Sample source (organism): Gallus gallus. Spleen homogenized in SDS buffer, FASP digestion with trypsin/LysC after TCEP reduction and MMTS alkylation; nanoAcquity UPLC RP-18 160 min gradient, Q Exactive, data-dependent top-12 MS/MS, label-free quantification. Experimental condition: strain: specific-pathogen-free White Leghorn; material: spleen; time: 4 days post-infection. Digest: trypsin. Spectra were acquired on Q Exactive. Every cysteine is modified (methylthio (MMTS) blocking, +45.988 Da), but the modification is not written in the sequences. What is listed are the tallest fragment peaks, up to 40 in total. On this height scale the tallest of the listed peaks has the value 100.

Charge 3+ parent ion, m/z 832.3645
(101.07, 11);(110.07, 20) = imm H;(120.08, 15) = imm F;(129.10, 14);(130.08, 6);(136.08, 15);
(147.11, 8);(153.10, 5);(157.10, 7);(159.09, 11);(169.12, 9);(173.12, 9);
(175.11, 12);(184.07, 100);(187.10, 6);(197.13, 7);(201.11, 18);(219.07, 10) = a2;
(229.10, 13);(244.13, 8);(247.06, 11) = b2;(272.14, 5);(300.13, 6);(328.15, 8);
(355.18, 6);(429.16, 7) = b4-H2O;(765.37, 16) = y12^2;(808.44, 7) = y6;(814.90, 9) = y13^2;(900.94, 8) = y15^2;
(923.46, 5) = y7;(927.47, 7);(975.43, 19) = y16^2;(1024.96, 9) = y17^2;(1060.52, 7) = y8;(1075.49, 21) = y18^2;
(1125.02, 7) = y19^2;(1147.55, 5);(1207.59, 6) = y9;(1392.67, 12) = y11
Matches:
  CPVTVCGDVHGQFHDLMELFR - 99%
Precursor mass error: -0.3 ppm
Explained intensity: 39%
Backbone bonds with an ion: 12 of 20
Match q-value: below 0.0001
Precursor neutral mass: 2494.072 Da